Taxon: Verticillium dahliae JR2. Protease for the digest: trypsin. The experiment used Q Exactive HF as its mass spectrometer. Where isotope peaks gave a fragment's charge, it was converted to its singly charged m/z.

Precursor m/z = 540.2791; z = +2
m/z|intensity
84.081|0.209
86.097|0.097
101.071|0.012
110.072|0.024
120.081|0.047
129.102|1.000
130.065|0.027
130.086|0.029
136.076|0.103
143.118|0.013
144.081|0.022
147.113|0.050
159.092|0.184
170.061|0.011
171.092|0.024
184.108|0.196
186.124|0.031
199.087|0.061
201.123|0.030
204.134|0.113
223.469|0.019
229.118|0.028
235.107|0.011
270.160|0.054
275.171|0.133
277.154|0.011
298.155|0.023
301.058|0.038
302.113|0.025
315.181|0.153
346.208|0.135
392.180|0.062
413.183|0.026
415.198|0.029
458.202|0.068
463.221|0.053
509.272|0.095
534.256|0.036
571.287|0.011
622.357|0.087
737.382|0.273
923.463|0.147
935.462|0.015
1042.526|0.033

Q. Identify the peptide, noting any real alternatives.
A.
1) (cam)-VWDLYAAGK - very likely, 90%

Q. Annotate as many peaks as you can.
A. 84.081 K-NH3 immonium; 86.097 L/I immonium; 129.102 a1; 130.086 y1-NH3; 136.076 Y immonium; 147.113 y1; 159.092 W immonium; 186.124 y2-H2O; 201.123 internal-DL-CO; 204.134 y2; 229.118 internal-DL; 235.107 internal-YA; 275.171 y3; 277.154 internal-LY; 302.113 internal-WD; 315.181 a2; 346.208 y4; 392.180 internal-DLY; 415.198 internal-WDL; 458.202 b3; 463.221 internal-DLYA; 509.272 y5; 571.287 b4; 622.357 y6; 737.382 y7; 923.463 y8

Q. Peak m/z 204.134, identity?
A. m/z 204.134 = y2; the last 2 residues (GK), charge 1+.

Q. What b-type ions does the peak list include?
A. b3 and b4.

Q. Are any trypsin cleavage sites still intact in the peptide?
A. No missed sites.

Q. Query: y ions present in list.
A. y1, y2, y3, y4, y5, y6, y7 and y8.